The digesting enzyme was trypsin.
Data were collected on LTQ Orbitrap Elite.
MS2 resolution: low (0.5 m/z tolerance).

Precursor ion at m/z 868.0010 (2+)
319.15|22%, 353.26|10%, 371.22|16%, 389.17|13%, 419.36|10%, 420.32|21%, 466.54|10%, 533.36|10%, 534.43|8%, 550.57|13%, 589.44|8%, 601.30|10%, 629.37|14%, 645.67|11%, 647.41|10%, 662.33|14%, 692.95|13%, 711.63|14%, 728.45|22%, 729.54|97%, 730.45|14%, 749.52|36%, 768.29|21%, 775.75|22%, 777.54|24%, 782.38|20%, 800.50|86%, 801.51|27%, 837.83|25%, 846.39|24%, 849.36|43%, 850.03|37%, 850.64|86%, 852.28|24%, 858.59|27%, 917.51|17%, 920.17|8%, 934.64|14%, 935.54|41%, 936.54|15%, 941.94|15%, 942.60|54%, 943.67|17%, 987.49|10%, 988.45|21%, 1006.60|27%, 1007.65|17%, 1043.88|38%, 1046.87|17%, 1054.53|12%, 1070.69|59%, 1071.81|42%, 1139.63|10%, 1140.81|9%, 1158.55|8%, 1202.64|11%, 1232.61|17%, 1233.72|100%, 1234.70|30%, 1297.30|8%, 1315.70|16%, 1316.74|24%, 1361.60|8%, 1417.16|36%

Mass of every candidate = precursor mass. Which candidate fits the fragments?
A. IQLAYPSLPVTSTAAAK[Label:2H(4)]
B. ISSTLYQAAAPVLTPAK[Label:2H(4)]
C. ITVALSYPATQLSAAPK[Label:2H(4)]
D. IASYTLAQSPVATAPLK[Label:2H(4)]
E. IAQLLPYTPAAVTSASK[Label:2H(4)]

The answer is ISSTLYQAAAPVLTPAK[Label:2H(4)], option B.

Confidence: 99%
Interpreted peaks:
m/z 319.15: y3
m/z 420.32: y4
m/z 533.36: y5
m/z 729.54: y7
m/z 800.50: y8
m/z 942.60: y10
m/z 1070.69: y11
m/z 1233.72: y12
m/z 389.17: b4
m/z 935.54: b9
m/z 1006.60: b10
m/z 1202.64: b12
m/z 1315.70: b13
m/z 371.22: b4-H2O
m/z 647.41: b6-H2O
m/z 846.39: b8-H2O
m/z 917.51: b9-H2O
m/z 988.45: b10-H2O
m/z 730.45: y7 isotope
m/z 801.51: y8 isotope
m/z 936.54: b9 isotope
m/z 943.67: y10 isotope
m/z 1007.65: b10 isotope
m/z 1071.81: y11 isotope
m/z 1234.70: y12 isotope